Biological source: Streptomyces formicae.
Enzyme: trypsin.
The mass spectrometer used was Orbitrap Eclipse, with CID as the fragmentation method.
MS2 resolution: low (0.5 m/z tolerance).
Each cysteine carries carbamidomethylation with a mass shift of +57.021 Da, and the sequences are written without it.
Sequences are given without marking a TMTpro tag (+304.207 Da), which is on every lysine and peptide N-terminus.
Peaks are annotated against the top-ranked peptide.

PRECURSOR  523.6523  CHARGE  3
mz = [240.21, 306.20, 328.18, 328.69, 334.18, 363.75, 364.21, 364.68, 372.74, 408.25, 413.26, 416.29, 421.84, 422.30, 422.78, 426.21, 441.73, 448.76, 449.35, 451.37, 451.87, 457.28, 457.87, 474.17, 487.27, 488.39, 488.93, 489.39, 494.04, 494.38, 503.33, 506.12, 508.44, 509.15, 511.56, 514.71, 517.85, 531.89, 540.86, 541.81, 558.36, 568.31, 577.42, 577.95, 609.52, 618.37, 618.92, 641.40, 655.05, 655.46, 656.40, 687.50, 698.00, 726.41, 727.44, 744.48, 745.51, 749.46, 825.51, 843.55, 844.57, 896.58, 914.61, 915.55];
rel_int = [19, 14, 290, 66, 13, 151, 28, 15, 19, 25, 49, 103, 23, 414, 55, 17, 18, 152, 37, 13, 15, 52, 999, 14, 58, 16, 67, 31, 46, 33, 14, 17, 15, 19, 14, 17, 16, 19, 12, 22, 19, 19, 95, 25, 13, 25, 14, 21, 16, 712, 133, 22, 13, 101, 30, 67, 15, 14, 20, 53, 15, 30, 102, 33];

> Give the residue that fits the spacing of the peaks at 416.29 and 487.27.
Delta = 70.98; match: alanine (A) (residue mass 71.04).

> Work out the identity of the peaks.
y4+ at 416.29, y5+ +A at 487.27, y7+ +PA at 655.46, y7++ at 328.18, y8+ +A at 726.41, y8++ at 363.75, y9++ +V at 413.26, b2+ +LA at 489.39, b4+ +PT at 687.50, b5+ +G at 744.48, b6+ +V at 843.55, b6++ at 422.30, b7+ +A at 914.61, b7++ at 457.87, b9++ +PA at 541.81, b10++ +A at 577.42, b12++ +GA at 641.40, b7-H2O+ at 896.58, b7-H2O++ at 448.76, y5+ isotope at 488.39, y7+ isotope at 656.40, y8+ isotope at 727.44, b5+ isotope at 745.51, b6+ isotope at 844.57, b7+ isotope at 915.55

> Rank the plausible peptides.
LAPTGVAPAAGALR (0.99)

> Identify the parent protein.
Regulator of the mannose operon, ManO (KY5_3191c, A0A291Q942), residues 85 to 98.